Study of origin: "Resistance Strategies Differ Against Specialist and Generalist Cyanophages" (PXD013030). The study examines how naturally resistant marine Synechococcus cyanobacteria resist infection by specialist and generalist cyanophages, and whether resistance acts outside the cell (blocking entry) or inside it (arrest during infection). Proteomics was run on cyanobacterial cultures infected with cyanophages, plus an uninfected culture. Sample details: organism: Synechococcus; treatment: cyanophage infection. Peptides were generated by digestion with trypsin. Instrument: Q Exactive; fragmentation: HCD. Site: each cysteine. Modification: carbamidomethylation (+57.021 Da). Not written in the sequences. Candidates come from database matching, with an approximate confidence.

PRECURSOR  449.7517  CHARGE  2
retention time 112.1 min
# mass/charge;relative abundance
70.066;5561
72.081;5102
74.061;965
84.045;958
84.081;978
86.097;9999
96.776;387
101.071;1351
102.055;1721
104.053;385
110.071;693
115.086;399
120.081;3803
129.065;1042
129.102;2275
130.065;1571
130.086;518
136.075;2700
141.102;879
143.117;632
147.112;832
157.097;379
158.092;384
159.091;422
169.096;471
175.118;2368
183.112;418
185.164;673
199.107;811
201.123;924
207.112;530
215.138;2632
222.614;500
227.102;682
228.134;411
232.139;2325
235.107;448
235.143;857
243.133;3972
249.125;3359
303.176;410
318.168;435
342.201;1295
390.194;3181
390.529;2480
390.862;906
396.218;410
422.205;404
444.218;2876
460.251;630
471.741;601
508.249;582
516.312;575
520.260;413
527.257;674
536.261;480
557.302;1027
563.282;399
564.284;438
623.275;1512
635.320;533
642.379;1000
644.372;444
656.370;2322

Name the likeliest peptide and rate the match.
LEVIPDGR 99%

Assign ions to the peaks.
L/I immonium 86.097 | P immonium 70.066 | V immonium 72.081 | b2 243.133 | y4 444.218 | a2 215.138 | y1 175.118 | y2 232.139 | y6 656.370 | E immonium 102.055 | b3 342.201 | y5 557.302 | E-H2O immonium 84.045 | y4++ 222.614 | y1-NH3 158.092

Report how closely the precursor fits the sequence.
The theoretical m/z is 449.7533, which gives an error of -3.5 ppm.

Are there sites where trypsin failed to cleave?
No.